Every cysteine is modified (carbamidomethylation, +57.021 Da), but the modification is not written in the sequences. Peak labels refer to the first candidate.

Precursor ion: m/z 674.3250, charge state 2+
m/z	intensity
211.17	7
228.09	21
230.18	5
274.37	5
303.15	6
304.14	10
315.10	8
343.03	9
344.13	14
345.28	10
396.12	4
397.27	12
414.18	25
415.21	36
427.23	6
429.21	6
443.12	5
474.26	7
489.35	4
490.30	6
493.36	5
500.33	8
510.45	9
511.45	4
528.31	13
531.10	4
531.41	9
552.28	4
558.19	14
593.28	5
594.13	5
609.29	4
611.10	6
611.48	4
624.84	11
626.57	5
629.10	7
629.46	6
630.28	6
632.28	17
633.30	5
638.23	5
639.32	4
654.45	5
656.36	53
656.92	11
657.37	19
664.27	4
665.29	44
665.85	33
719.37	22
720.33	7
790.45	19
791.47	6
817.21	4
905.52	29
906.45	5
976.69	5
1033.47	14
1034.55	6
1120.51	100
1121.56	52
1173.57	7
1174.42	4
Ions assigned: y4 = 474.26 | y5 = 531.41 | y6 = 632.28 | y7 = 719.37 | y8 = 790.45 | y9 = 905.52 | y11 = 1033.47 | y12 = 1120.51 | y13^2+ = 624.84 | b2 = 228.09 | b3 = 315.10 | b5 = 443.12 | b6 = 558.19 | b13 = 1173.57 | b2-17 = 211.17 | a4 = 344.13 | a5 = 415.21 | precursor-18^2+ = 665.29 | y6 iso1 = 633.30 | y7 iso1 = 720.33 | y8 iso1 = 791.47 | y9 iso1 = 906.45 | y11 iso1 = 1034.55 | y12 iso1 = 1121.56 | b13 iso1 = 1174.42
Putative peptide: VQSGADASTGEAVR (0.99)
Molecular formula: C53H90N18O23 | Theoretical neutral mass: 1346.6426 Da | Matched intensity: 58% | Bonds covered: 10 of 13 | From protein: Uncharacterized protein (AB1Y20_010305, A0AB34K935) | Location: 428-441 | Taxon: Prymnesium parvum | Precursor neutral mass: 1346.635 Da | Residues the ladder does not order: G4-A5, E11-V13

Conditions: The sample is from Prymnesium parvum. The sample: strain: 12B1; material: lyophilized cell pellet; extract: tryptic peptides (urea/SDS lysate). The peptides come from proteins digested with trypsin. Note that the data were acquired on Orbitrap Fusion with CID fragmentation. Fragments were measured at unit resolution, so match them within 0.5 m/z.